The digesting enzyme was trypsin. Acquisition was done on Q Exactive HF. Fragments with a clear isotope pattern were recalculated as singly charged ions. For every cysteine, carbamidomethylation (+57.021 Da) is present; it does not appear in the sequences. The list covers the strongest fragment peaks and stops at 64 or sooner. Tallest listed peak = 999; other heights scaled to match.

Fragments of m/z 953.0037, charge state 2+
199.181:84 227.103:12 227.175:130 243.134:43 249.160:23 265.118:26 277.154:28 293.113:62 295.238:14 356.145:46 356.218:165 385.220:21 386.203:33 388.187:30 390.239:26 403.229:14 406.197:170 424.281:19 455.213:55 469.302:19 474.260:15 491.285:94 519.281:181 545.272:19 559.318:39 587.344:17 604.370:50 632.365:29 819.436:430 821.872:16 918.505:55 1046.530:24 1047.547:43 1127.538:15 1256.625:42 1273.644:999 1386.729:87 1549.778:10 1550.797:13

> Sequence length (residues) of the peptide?
It contains 16 residues.

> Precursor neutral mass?
The neutral mass is 1903.993 Da, from (m/z − 1.00728) × 2.

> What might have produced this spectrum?
LLEYLPEEVPYGVQQK
Estimated probability: 99%
Runners-up: nothing close

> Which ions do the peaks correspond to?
{"y11": 1273.644, "y7": 819.436, "b4": 519.281, "internal-LEY": 406.197, "b3": 356.218, "b2": 227.175, "a4": 491.285, "y12": 1386.729, "a2": 199.181, "internal-EY": 293.113, "internal-PEEV": 455.213, "y8": 918.505, "a5": 604.370, "internal-PEE": 356.145, "y9": 1047.547, "internal-LE": 243.134, "y11-NH3": 1256.625, "y5": 559.318, "y3-NH3": 386.203, "internal-LEY-H2O": 388.187, "b5": 632.365, "internal-YL": 277.154, "internal-EY-CO": 265.118, "internal-YL-CO": 249.160, "y3-H2O": 385.220, "internal-PYGVQ": 545.272, "y3": 403.229, "internal-PE": 227.103, "y13": 1549.778}

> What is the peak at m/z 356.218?
Peak at m/z 356.218, assigned b3: the first 3 residues (LLE), charge 1+.

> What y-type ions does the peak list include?
y3, y5, y7, y8, y9, y11, y12 and y13.